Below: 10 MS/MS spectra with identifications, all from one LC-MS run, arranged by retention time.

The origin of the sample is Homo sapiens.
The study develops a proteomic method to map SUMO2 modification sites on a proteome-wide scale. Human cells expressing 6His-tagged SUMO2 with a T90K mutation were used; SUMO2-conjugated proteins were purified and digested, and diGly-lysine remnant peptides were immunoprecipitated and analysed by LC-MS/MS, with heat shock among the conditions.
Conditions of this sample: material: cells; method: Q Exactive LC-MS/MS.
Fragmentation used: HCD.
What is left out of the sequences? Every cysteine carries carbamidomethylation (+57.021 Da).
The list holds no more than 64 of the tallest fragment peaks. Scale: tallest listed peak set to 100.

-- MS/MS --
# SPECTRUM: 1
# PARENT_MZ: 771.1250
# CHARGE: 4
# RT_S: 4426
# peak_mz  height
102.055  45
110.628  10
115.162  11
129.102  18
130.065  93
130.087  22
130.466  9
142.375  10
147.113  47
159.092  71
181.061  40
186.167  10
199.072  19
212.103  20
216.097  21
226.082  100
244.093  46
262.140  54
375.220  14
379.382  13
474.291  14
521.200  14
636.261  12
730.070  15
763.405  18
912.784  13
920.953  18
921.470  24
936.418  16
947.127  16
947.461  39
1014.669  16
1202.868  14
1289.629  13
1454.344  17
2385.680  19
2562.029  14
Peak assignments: y1 +K = 147.113; y2 +D = 262.140; y3 +L = 375.220; y4 +V = 474.291; y13^2 = 763.405; y16^2 +DAE = 920.953; b2 +EN = 244.093; y1-H2O = 129.102; y1-NH3 = 130.087; b2-H2O = 226.082; b8-NH3 = 936.418; a1 = 102.055; a2 = 216.097; int(NP) = 212.103; imm. W = 159.092
Proposed sequence: ENPNLRDNWTDAEGYYRVNIGEVLDK with an M+1 precursor (90%)
Modifications: none
Elemental formula: C134H202N38O46
Observed mass: 3080.471 Da (M+1 peak)

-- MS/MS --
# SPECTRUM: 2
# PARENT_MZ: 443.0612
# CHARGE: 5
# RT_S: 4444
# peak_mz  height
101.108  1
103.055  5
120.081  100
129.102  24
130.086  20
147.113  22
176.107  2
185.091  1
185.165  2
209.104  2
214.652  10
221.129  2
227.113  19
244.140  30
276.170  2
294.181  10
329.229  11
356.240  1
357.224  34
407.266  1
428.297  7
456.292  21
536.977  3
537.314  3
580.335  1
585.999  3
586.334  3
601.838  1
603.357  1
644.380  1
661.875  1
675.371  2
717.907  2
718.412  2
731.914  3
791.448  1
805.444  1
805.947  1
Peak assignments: y1 +K = 147.113; y2 +F = 294.181; y3 +I = 407.266; y13^3 = 536.977; y14^3 +F = 585.999; b2 +SR = 244.140; b3 +L = 357.224; b4 +V = 456.292; b5 +F = 603.357; y1-H2O = 129.102; y1-NH3 = 130.086; y2-H2O = 276.170; b2-NH3 = 227.113; b5-NH3 = 586.334; a3 = 329.229; a4 = 428.297; imm. K = 101.108; imm. F = 120.081; y13^3 isotope = 537.314
Proposed sequence: SRLVFTDLQRRTLFAIFK (90%)
Modifications: none
Elemental formula: C103H167N29O25
Observed mass: 2210.270 Da

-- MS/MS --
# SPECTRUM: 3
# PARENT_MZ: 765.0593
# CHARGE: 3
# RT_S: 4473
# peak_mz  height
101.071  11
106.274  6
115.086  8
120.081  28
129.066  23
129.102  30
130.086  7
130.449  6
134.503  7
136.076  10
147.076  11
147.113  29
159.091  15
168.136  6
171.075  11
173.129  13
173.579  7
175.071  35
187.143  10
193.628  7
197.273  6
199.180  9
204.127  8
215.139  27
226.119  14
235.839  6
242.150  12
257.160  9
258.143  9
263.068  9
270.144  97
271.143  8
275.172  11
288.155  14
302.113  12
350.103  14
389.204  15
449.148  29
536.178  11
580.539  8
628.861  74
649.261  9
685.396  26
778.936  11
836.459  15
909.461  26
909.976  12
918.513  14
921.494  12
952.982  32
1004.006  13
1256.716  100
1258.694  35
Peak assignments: y1 +K = 147.113; y2 +Q = 275.172; y8 = 918.513; y11 +PQL = 1256.716; y11^2 = 628.861; y12^2 +L = 685.396; y15^2 +M[Oxidation]DW = 909.461; y16^2 +S = 952.982; b2 +SS = 175.071; b3 +L = 288.155; b4 +T = 389.204; y1-H2O = 129.102; y1-NH3 = 130.086; y2-NH3 = 258.143; y5-NH3^2 = 257.160; b3-H2O = 270.144; a2 = 147.076; int(LT-CO) = 187.143; int(LT) = 215.139; int(PQ) = 226.119; int(QL) = 242.150; int(M[Oxidation]D) = 263.068; int(DW) = 302.113; int(SM[Oxidation]D) = 350.103; int(M[Oxidation]DW) = 449.148; int(SM[Oxidation]DW) = 536.178; imm. Q = 101.071; imm. W = 159.091
Proposed sequence: SSLTSM[Oxidation]DWLPQLTMRAAIQK (90%)
Modifications: oxidation on M6
Elemental formula: C99H165N27O31S2
Observed mass: 2292.156 Da

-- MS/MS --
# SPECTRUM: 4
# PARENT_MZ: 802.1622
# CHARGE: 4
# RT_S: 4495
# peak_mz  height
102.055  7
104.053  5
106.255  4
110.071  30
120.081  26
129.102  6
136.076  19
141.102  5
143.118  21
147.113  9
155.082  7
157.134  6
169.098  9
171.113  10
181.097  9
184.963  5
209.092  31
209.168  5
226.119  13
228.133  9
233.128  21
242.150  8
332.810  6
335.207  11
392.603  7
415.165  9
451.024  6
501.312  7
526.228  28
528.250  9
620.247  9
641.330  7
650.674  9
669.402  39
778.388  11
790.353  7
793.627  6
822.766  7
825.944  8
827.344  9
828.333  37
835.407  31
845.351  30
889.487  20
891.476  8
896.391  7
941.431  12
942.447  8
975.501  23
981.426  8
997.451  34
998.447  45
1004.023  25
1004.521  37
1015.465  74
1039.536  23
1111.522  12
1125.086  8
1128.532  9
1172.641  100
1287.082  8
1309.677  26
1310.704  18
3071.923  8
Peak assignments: y1 +K = 147.113; y4 +TPR = 501.312; y6 +PA = 669.402; y6^2 = 335.207; y8 +GY = 889.487; y11 +PSV = 1172.641; y12 +H = 1309.677; y15^2 +DLL = 825.944; y16^2 +M = 891.476; y18^2 +PA = 975.501; y18^3 = 650.674; y19^2 +G = 1004.023; y20^2 +A = 1039.536; b2 +QP = 226.119; b8 = 845.351; b10 +LG = 1015.465; b11 +L = 1128.532; y1-H2O = 129.102; b2-NH3 = 209.092; b5-NH3 = 526.228; b8-H2O = 827.344; b8-NH3 = 828.333; b9-NH3 = 941.431; b10-H2O = 997.451; b10-NH3 = 998.447; b11-NH3 = 1111.522; int(PA-CO) = 141.102; int(GL-CO) = 143.118; int(GP) = 155.082; int(PA) = 169.098; int(GL) = 171.113; int(GLG) = 228.133; int(GLA) = 242.150; int(PAMD) = 415.165; int(PAMDL) = 528.250; int(PYGMNG) = 620.247; int(PAMDLL) = 641.330; imm. M = 104.053; imm. H = 110.071; imm. Y = 136.076; y19^2 isotope = 1004.521
Proposed sequence: QPPYGMNGLGLAGPAMDLLHPSVGYPATPRK (90%)
Modifications: none
Elemental formula: C144H225N39O40S2
Observed mass: 3204.620 Da

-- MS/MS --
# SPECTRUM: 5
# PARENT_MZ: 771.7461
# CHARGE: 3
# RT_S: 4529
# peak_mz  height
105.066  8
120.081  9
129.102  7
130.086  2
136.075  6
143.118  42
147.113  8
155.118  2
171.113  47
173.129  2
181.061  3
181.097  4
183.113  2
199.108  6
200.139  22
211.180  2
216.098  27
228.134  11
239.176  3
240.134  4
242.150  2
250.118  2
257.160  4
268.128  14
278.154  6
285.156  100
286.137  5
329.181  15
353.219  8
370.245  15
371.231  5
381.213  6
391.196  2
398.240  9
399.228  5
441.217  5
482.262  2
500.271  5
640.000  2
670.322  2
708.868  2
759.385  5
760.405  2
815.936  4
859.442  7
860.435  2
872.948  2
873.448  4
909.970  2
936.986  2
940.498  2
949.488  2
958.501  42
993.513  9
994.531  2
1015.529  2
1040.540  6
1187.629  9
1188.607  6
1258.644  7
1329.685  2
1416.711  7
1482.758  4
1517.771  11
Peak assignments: y1 +K = 147.113; y2 +M = 278.154; y3 +Y = 441.217; y5 +TQ = 670.322; y8 +TLR = 1040.540; y9 +F = 1187.629; y10 +A = 1258.644; y11 +A = 1329.685; y12 +S = 1416.711; y12^2 = 708.868; y13 +T = 1517.771; y13^2 = 759.385; y14^2 +I = 815.936; y15^2 +S = 859.442; y16^2 +T = 909.970; y17^2 +P = 958.501; b2 +GL = 171.113; b3 +N = 285.156; b4 +L = 398.240; y1-H2O = 129.102; y1-NH3 = 130.086; y17-H2O^2 = 949.488; b3-NH3 = 268.128; b4-NH3 = 381.213; a2 = 143.118; a3 = 257.160; a4 = 370.245; int(PT-H2O) = 181.097; int(PT) = 199.108; int(LN-CO) = 200.139; int(LN) = 228.134; int(PTS) = 286.137; int(AAFT) = 391.196; int(PTSIT) = 500.271; imm. F = 120.081; imm. Y = 136.075
Proposed sequence: GLNLPTSITSAAFTLRTQYMK (99%)
Modifications: none
Elemental formula: C103H169N27O31S
Observed mass: 2312.216 Da

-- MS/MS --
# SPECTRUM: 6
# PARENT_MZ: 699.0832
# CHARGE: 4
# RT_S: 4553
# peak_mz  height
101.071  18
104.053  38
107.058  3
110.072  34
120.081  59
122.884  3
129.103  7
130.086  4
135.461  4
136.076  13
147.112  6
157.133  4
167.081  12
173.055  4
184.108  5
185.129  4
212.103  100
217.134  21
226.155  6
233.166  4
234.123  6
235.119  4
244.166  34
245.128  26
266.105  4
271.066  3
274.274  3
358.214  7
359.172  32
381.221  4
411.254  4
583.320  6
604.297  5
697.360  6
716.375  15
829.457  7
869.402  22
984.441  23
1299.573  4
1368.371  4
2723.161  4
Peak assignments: y1 +K = 147.112; y2 +P = 244.166; y3 +H = 381.221; y5 +TT = 583.320; y6 +N = 697.360; y8 +GD = 869.402; y9 +D = 984.441; b2 +PN = 212.103; b3 +F = 359.172; b6 +PFL = 716.375; b7 +L = 829.457; y1-H2O = 129.103; y1-NH3 = 130.086; y2-H2O = 226.155; a2 = 184.108; int(DG) = 173.055; int(FP-CO) = 217.134; int(HP) = 235.119; int(FP) = 245.128; int(PFL) = 358.214; imm. Q = 101.071; imm. M = 104.053; imm. H = 110.072; imm. F = 120.081
Proposed sequence: PNFPFLLFMRASEQMDGDNTTHPK (90%)
Modifications: none
Elemental formula: C124H185N33O37S2
Observed mass: 2792.304 Da

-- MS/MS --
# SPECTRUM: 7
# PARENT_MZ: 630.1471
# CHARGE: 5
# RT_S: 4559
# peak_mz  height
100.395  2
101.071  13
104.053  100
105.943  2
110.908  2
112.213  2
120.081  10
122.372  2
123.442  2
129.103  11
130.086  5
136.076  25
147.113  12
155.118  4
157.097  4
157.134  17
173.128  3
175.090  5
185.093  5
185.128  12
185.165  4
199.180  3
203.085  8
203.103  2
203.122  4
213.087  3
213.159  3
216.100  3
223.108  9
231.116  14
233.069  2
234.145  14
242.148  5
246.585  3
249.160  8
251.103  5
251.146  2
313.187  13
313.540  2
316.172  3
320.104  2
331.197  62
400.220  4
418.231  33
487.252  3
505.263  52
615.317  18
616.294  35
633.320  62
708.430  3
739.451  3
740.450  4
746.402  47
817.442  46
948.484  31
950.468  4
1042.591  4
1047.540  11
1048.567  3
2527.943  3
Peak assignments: y1 +K = 147.113; y2 +S = 234.145; y3 +P = 331.197; y4 +S = 418.231; y5 +S = 505.263; y6 +Q = 633.320; y7 +I = 746.402; y8 +A = 817.442; y9 +M = 948.484; y10 +V = 1047.540; y1-H2O = 129.103; y1-NH3 = 130.086; y3-H2O = 313.187; y3-H2O^2 = 157.097; y4-H2O = 400.220; y5-H2O = 487.252; y6-H2O = 615.317; y6-NH3 = 616.294; int(IA-CO) = 157.134; int(MA-CO) = 175.090; int(SP) = 185.093; int(IA) = 185.128; int(IV-CO) = 185.165; int(MA) = 203.085; int(VM-CO) = 203.122; int(IV) = 213.159; int(QS) = 216.100; int(YS-CO) = 223.108; int(VM) = 231.116; int(IQ) = 242.148; int(YS) = 251.103; int(MAI) = 316.172; imm. Q = 101.071; imm. M = 104.053; imm. Y = 136.076
Proposed sequence: ASSGLRRPEKPPYSYIALIVMAIQSSPSK (90%)
Modifications: none
Elemental formula: C141H232N38O41S
Observed mass: 3145.699 Da

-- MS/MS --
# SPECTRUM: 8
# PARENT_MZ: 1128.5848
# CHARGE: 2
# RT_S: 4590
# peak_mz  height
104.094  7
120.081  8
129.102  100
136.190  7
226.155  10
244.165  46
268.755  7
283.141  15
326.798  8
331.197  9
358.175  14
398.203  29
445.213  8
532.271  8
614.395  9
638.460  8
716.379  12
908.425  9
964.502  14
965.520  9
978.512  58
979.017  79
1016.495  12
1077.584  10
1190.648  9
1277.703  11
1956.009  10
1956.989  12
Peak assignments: y2 +PK = 244.165; y3 +S = 331.197; y5 +NS = 532.271; y9 = 964.502; y10 +I = 1077.584; y12 +SL = 1277.703; y18 = 1956.009; y18^2 = 978.512; b4 = 398.203; b8 = 908.425; y1-H2O = 129.102; y2-H2O = 226.155; b3-H2O = 283.141; int(PPY) = 358.175; imm. F = 120.081; y18^2 isotope = 979.017
Proposed sequence: DGKPPYSYASLITFAINSSPK (90%)
Modifications: none
Elemental formula: C104H158N24O32
Observed mass: 2255.155 Da

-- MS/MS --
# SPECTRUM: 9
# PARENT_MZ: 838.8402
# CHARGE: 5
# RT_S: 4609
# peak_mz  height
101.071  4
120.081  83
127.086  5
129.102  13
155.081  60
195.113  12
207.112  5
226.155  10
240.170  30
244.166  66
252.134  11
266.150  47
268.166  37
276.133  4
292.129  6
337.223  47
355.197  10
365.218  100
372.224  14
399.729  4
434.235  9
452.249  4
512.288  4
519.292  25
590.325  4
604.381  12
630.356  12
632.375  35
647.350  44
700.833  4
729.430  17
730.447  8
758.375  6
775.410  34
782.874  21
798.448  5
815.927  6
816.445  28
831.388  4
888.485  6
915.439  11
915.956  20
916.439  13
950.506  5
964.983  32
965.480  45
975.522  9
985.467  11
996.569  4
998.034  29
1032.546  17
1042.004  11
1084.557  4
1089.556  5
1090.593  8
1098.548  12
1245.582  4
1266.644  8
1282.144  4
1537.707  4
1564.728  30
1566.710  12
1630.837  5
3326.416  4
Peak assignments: y2 +PK = 244.166; y3 +Q = 372.224; y4 +F = 519.292; y5 +A = 590.325; y6 +G = 647.350; y7 +Q = 775.410; y8 +L = 888.485; y9 +S = 975.522; y10 +G = 1032.546; y12 +SF = 1266.644; y16 = 1630.837; y16^2 = 815.927; y20^2 = 998.034; b8 = 985.467; b10 +PY = 1245.582; b13 +TAF = 1564.728; b13^2 = 782.874; b14^2 +P = 831.388; b16^2 +PA = 915.439; b17^2 +V = 964.983; b19^2 +PG = 1042.004; b20^2 +L = 1098.548; y1-H2O = 129.102; y2-H2O = 226.155; y3-NH3 = 355.197; y7-NH3 = 758.375; b12-NH3^2 = 700.833; b20-H2O^2 = 1089.556; int(PG-CO) = 127.086; int(PG) = 155.081; int(PP) = 195.113; int(PPG) = 252.134; int(PPA) = 266.150; int(PAV) = 268.166; int(FQ) = 276.133; int(SFG) = 292.129; int(PPAV) = 365.218; int(PPAVS) = 452.249; imm. Q = 101.071; imm. F = 120.081; b17^2 isotope = 965.480
Proposed sequence: MEGLFRHNPYTAFPPAVPGLPPGLPPAVSFGSLQGAFQPK (90%)
Modifications: none
Elemental formula: C198H293N49O50S
Observed mass: 4189.165 Da

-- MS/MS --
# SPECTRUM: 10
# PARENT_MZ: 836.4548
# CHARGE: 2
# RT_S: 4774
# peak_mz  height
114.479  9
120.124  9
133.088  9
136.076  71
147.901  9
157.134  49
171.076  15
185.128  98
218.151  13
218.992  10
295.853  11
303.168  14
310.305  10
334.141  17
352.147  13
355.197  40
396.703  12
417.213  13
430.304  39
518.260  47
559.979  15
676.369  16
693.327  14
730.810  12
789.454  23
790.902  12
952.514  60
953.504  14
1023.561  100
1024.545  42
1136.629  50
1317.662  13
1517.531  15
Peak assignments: y2 +AK = 218.151; y4 +VL = 430.304; y6 +MD = 676.369; y7 +L = 789.454; y8 +Y = 952.514; y9 +A = 1023.561; y10 +I = 1136.629; b2 +LA = 185.128; b4-H2O = 355.197; b5-H2O = 518.260; a2 = 157.134; imm. Y = 136.076
Proposed sequence: LATSYIAYLMDVLAK (99%)
Modifications: none
Elemental formula: C78H126N16O22S
Observed mass: 1670.895 Da